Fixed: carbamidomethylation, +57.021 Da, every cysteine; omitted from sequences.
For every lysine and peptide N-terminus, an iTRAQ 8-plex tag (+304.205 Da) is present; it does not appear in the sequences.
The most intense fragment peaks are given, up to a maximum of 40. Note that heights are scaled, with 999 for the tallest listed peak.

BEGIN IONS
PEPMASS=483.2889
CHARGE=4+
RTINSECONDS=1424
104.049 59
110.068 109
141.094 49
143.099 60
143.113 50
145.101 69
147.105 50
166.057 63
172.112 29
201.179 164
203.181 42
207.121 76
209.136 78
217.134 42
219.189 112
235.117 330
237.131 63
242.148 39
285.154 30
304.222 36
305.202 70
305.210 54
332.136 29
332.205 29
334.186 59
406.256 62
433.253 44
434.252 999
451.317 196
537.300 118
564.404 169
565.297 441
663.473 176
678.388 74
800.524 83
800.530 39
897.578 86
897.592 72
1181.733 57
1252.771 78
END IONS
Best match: EMIAGLNPHVIK (99%)
PTMs: only the fixed ones; Mass error: -3.4 ppm; Bonds covered: 9 of 11; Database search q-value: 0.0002
Peaks accounted for:
451.32 y1 +K
564.40 y2 +I
663.47 y3 +V
800.53 y4 +H
897.58 y5 +P
1181.73 y8 +GLN
1252.77 y9 +A
434.25 b1 +E
565.30 b2 +M
678.39 b3 +I
406.26 a1
537.30 a2
285.15 internal-GLN
334.19 internal-PHV

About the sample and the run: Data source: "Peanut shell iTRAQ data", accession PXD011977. Sample: Arachis hypogaea. The sample: run type: fraction series; material: shell; extract: high-pH reversed-phase peptide fraction; itraq channels: mixed treatment conditions. Proteolysis was carried out with trypsin. Instrument: TripleTOF 5600.